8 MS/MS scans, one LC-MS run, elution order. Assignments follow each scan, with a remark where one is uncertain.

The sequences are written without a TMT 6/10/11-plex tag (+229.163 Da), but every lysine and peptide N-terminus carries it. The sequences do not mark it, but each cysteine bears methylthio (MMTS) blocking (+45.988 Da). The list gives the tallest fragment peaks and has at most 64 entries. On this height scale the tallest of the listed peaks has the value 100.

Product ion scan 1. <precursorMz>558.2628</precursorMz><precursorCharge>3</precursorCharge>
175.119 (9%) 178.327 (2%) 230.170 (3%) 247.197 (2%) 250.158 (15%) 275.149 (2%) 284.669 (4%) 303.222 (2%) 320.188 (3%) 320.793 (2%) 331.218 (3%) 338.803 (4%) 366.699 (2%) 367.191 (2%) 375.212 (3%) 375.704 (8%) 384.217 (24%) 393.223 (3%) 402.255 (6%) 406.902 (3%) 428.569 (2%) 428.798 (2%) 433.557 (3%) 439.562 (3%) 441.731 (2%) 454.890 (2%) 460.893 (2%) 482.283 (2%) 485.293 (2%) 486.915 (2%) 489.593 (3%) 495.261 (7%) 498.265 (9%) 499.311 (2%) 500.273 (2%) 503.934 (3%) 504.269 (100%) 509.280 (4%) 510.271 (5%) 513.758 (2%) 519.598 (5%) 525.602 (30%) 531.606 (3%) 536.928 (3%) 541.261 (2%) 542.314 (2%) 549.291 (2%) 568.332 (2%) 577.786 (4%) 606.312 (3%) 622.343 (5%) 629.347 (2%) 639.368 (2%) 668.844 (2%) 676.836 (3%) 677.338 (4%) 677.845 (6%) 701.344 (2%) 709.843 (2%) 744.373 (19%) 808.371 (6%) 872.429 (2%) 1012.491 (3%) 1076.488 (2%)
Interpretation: TAM(+15.99)GSNQAS(+79.97)PARR selected as M+1 (50%)
Fragment assignments: 384.22 = y(7)-H3PO4++; 250.16 = y(4)++; 175.12 = y(1); 402.26 = b(2); 284.67 = y(5)-H3PO4++; 606.31 = b(4); 331.22 = b(1); 230.17 = whole tag; 320.19 = y(6)-H3PO4++; 485.29 = b(3)-CH4SO; 568.33 = y(5)-H3PO4; 542.31 = b(4)-CH4SO; 499.31 = y(4); 549.29 = b(3); 303.22 = a(1); 482.28 = y(4)-NH3; 639.37 = y(6)-H3PO4; 629.35 = b(5)-CH4SO

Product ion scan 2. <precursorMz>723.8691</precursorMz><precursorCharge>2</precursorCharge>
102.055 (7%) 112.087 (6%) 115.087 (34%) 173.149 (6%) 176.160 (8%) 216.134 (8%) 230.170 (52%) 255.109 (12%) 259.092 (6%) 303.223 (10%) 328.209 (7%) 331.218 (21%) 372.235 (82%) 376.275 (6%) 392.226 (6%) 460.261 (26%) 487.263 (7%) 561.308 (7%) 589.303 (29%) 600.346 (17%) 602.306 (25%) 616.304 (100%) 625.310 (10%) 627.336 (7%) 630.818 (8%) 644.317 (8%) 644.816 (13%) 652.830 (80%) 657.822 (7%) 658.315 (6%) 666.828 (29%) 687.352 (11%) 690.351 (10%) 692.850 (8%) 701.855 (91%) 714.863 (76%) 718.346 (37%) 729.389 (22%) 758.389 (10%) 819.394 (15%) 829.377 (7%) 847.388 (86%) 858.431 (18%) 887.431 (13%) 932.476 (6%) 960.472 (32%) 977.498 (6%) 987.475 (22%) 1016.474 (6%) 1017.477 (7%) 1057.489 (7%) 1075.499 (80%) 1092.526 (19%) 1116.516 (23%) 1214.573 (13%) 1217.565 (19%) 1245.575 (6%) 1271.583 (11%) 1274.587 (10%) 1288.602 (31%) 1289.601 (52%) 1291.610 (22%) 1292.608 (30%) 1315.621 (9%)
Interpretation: QELEEEQR(+0.98)R (55%); alternatively QELEEEQ(+0.98)RR (40%)
The site of the modification is ambiguous.
Fragment assignments, taking the likeliest candidate: 847.39 = y(6); 714.86 = p-H2O++; 230.17 = whole tag; 718.35 = y(5); 960.47 = y(7); 589.30 = y(4); 460.26 = y(3); 729.39 = b(4); 987.48 = b(6); 858.43 = b(5); 600.35 = b(3); 829.38 = y(6)-H2O; 487.26 = b(2); 102.06 = E immonium; 112.09 = R-NH3 immonium

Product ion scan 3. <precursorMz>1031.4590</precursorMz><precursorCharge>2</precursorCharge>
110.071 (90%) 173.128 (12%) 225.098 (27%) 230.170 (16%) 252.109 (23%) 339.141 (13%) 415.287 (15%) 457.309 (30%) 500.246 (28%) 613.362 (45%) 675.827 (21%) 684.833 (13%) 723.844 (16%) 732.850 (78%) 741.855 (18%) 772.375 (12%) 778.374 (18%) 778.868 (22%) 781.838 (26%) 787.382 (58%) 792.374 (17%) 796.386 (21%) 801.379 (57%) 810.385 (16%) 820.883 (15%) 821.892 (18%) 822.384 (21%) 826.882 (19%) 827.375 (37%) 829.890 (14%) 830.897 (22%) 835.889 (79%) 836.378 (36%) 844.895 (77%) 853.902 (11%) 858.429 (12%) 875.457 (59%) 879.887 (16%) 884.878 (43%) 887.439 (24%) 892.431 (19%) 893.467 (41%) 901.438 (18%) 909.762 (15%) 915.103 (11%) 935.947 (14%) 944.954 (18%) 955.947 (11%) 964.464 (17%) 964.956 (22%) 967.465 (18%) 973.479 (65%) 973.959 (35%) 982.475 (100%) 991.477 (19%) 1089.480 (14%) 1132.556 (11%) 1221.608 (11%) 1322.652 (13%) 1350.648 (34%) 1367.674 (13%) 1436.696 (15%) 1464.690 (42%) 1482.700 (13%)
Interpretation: ARSS(+79.97)FDSSTAENHSLSG (55%); alternatively ARS(+79.97)SFDSSTAENHSLSG (25%); alternatively ARSSFDSS(+79.97)TAENHSLSG (10%); alternatively ARSSFDS(+79.97)STAENHSLSG (5%)
The site of the modification is ambiguous.
Fragment assignments, taking the likeliest candidate: 982.48 = p-H3PO4++; 110.07 = H immonium; 732.85 = b(12)-H3PO4++; 844.90 = b(14)-H3PO4++; 875.46 = b(6)-H3PO4; 801.38 = b(13)-H3PO4++; 613.36 = b(4)-H3PO4; 884.88 = b(14)-H2O++; 1464.69 = b(12)-H3PO4; 1350.65 = b(11)-H3PO4; 457.31 = b(2); 500.25 = y(5); 225.10 = internal HS; 781.84 = b(12)++; 252.11 = internal NH; 675.83 = b(11)-H3PO4++; 944.95 = b(16)-H3PO4++; 901.44 = b(15)-H3PO4++; 230.17 = whole tag; 1089.48 = y(11); 339.14 = internal NHS; 1221.61 = b(10)-H3PO4

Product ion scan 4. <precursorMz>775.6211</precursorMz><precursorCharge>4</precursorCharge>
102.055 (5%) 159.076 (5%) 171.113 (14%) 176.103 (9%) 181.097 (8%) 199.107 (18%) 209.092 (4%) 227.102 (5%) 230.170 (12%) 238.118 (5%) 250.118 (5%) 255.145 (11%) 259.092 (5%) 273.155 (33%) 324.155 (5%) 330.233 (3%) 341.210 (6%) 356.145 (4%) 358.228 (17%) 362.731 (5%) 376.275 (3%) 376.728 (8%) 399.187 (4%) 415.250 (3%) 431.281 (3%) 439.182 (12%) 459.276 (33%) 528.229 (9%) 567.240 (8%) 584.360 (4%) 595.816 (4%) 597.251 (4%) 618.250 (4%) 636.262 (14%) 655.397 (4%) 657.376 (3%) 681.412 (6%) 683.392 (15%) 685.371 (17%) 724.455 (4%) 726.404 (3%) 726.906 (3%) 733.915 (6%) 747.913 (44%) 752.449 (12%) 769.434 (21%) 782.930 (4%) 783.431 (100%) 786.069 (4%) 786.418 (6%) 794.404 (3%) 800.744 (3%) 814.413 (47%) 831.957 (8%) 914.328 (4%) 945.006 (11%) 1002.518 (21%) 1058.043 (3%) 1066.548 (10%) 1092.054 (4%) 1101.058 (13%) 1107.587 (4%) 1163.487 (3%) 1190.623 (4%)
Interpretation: QTPEEPPKEAPPEDQS(+79.97)PTAEEPTG (85%); alternatively QTPEEPPKEAPPEDQSPTAEEPT(+79.97)G (10%)
The site of the modification is ambiguous.
Modified residues: phosphorylation on S16
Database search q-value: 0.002
Fragment assignments, taking the likeliest candidate: 783.43 = b(10)++; 814.41 = b(5); 747.91 = b(9)++; 459.28 = b(2); 1002.52 = b(14)++; 199.11 = internal TP; 685.37 = b(4); 358.23 = b(1); 683.39 = b(8)++; 171.11 = internal TP-CO; 1101.06 = b(16)-H3PO4++; 230.17 = whole tag; 439.18 = internal PPED; 752.45 = internal PPKEA; 945.01 = b(13)++; 1066.55 = b(15)++; 528.23 = internal PTAEE; 831.96 = b(11)++; 567.24 = internal PPEDQ; 181.10 = internal TP-H2O; 681.41 = internal EPPK; 786.42 = a(5); 102.06 = E immonium; 159.08 = y(2)-H2O; 324.16 = internal EPP; 227.10 = internal PE; 259.09 = internal EE; 655.40 = internal PKEA; 209.09 = internal PE-H2O; 399.19 = internal PTAE; 356.15 = internal PEE; 584.36 = internal PKE; 431.28 = a(2); 1058.04 = b(15)-NH3++; 330.23 = a(1); 657.38 = a(4)

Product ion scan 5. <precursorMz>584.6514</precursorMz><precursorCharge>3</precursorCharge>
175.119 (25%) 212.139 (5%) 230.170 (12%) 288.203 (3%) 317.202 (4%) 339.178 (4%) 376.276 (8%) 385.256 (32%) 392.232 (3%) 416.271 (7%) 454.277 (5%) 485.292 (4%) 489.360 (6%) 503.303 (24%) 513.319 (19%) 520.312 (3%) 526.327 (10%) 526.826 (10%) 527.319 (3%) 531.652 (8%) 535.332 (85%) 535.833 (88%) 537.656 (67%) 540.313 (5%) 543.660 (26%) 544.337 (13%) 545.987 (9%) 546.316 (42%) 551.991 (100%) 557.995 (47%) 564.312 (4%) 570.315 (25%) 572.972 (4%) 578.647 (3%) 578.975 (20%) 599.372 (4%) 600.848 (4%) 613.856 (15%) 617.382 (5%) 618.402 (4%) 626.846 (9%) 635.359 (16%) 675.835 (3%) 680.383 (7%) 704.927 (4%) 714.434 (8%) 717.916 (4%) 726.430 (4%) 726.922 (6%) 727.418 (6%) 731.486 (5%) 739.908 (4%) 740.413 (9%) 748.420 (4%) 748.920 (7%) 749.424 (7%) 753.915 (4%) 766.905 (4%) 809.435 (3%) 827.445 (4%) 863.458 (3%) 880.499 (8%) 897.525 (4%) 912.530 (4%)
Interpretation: SVSPRSLSRS(+79.97)PIR selected as M+1 (75%); alternatively SVSPRSLS(+79.97)RSPIR selected as M+1 (5%); alternatively SVSPRS(+79.97)LSRSPIR selected as M+1 (5%)
The site of the modification is ambiguous.
Fragment assignments, taking the likeliest candidate: 385.26 = y(3); 175.12 = y(1); 503.30 = b(3); 230.17 = whole tag; 416.27 = b(2); 454.28 = y(4)-H3PO4; 485.29 = b(3)-H2O; 897.53 = y(8)-H3PO4; 317.20 = b(1); 527.32 = y(9)-H3PO4++; 288.20 = y(2); 578.65 = p-NH3+++

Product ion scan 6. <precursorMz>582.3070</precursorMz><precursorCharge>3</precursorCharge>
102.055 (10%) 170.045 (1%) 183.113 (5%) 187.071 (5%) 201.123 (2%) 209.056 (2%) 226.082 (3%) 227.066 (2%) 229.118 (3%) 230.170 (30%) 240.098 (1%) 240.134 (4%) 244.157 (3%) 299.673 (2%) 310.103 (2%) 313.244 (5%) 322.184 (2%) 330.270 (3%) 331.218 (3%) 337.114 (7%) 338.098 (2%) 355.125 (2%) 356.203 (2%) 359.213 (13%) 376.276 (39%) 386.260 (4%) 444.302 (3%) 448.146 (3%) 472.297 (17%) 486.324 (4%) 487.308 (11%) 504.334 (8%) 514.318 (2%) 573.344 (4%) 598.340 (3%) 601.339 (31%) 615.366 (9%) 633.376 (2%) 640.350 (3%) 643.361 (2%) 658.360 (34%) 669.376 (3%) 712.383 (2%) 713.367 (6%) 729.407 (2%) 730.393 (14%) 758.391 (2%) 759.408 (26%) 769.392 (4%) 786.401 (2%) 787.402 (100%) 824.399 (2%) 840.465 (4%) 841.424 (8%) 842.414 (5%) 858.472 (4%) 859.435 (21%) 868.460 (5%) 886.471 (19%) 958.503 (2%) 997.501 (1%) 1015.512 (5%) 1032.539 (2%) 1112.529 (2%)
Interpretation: no peptide assigned

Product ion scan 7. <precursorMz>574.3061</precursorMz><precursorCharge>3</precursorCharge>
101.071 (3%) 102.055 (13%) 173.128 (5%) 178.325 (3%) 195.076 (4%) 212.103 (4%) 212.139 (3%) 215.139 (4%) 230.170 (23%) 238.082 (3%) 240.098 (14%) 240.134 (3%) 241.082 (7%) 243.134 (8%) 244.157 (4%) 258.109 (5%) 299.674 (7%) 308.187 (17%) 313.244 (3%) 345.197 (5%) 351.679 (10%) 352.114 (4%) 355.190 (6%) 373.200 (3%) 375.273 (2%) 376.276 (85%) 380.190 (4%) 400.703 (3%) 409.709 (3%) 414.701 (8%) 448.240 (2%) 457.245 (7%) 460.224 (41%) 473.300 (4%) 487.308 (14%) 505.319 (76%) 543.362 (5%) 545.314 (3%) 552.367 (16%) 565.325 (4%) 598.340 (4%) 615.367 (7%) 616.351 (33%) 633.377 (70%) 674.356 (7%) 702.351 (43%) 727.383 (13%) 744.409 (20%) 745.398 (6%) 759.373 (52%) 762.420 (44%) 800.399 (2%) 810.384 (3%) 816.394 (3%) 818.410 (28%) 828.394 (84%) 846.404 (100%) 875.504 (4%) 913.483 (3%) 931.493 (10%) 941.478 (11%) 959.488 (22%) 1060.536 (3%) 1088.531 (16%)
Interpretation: DDLEGSLEQEK (99%)
Modified residues: only the fixed ones
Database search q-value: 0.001
Fragment assignments: 846.40 = b(6); 376.28 = y(1); 828.39 = b(6)-H2O; 505.32 = y(2); 633.38 = y(3); 759.37 = b(5); 762.42 = y(4); 702.35 = b(4); 460.22 = b(2); 616.35 = y(3)-NH3; 818.41 = a(6); 230.17 = whole tag; 959.49 = b(7); 744.41 = y(4)-H2O; 308.19 = y(3)-H2O++; 1088.53 = b(8); 487.31 = y(2)-H2O; 240.10 = internal EQ-H2O; 102.06 = E immonium; 941.48 = b(7)-H2O; 931.49 = a(7); 243.13 = internal LE; 615.37 = y(3)-H2O; 674.36 = a(4); 745.40 = y(4)-NH3; 258.11 = internal EQ; 345.20 = b(1); 215.14 = internal LE-CO; 244.16 = y(2)-H2O++; 875.50 = y(5); 373.20 = y(4)-NH3++; 1060.54 = a(8); 101.07 = Q immonium; 545.31 = a(3)

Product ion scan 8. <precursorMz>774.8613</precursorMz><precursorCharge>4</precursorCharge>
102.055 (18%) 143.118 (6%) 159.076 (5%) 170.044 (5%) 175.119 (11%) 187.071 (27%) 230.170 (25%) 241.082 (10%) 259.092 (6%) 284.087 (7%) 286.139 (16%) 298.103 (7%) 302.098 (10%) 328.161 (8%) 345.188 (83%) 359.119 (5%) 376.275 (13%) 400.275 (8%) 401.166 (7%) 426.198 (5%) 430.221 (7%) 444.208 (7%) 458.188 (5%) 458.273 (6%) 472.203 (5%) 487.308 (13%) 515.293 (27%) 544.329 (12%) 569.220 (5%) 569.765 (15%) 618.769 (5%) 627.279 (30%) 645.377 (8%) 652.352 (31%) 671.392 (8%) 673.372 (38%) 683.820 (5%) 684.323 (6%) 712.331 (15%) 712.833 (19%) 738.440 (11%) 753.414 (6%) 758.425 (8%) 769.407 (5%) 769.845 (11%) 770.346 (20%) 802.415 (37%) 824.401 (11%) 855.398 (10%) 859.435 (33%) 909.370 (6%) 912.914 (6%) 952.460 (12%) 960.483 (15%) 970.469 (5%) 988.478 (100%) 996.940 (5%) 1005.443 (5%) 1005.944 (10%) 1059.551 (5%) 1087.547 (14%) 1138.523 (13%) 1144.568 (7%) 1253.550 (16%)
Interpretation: GLSGEEGEVGEDGLDGLDGEQGDHGIP(+15.99)GR (75%)
Fragment assignments: 988.48 = b(8); 345.19 = y(3); 673.37 = b(5); 802.42 = b(6); 859.44 = b(7); 652.35 = y(6); 627.28 = y(12)++; 515.29 = y(5); 187.07 = internal GE; 230.17 = whole tag; 712.83 = y(14)++ isotope; 102.06 = E immonium; 1253.55 = y(12); 286.14 = internal GEV; 960.48 = a(8); 569.77 = y(11)++; 712.33 = y(14)++; 1087.55 = b(9); 1138.52 = y(11); 487.31 = b(3); 952.46 = y(9); 544.33 = b(4); 824.40 = y(8); 769.85 = y(15)++; 175.12 = y(1); 302.10 = internal GED; 1005.94 = y(20)++ isotope; 241.08 = internal EE-H2O; 400.28 = b(2); 328.16 = y(3)-NH3; 645.38 = a(5); 401.17 = internal VGED; 284.09 = internal GED-H2O; 1144.57 = b(10); 259.09 = internal EE; 458.27 = y(4); 684.32 = y(13)++ isotope; 1059.55 = a(9); 1005.44 = y(20)++; 683.82 = y(13)++; 970.47 = b(8)-H2O; 618.77 = y(12)-NH3++; 359.12 = internal GEDG; 159.08 = internal GE-CO

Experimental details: Source organism: Mus musculus. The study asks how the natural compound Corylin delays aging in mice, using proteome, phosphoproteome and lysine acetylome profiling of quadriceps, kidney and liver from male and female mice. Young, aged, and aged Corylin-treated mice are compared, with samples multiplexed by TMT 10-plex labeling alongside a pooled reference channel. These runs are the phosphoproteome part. Recorded for this sample: strain: C57BL/6J; material: quadriceps muscle; extract: TiO2 phosphopeptide enrichment (acetyl-lysine flow-through); sex: male; mixed groups: young, aged, aged + Corylin, pooled reference. Cleavage enzyme: trypsin. Mass spectrometer used: Orbitrap Fusion Lumos.